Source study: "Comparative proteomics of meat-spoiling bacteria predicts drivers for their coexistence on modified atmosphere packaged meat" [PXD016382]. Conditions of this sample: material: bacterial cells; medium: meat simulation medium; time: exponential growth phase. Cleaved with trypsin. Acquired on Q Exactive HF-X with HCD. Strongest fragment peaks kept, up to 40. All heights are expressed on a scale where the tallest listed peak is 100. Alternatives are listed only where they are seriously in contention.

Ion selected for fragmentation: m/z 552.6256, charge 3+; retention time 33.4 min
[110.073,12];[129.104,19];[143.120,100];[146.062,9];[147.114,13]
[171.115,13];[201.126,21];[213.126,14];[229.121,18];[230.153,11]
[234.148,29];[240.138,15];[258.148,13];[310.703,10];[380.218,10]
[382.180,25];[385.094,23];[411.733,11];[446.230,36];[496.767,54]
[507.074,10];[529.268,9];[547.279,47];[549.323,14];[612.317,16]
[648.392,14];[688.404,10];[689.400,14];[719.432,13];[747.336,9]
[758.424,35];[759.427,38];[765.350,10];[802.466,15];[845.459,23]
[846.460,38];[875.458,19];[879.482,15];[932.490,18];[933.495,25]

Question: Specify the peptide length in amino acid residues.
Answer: The peptide is 15 residues long.

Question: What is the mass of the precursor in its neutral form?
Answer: From (m/z − 1.00728) × 3 we get 1654.855 Da.

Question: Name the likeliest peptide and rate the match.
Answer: LLHGQVATAW(diox)TPDSK (strong, 90%)

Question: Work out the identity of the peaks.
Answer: imm H 110.073 | y1-H2O 129.104 | y1 147.114 | y2 234.148 | y4 446.230 | y5-H2O 529.268 | y5 547.279 | b5 549.323 | b6 648.392 | b7 719.432 | y6-H2O 747.336 | y6 765.350 | b8-H2O 802.466

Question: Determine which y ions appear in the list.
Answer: y1, y2, y4, y5 and y6.

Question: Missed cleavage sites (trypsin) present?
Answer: No missed cleavages.

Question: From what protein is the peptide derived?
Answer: PTS system mannose-specific EIIAB component (KII88_09040, A0AB35G189, Leuconostoc gelidum), residues 165 to 179 (shared; other genes: 2).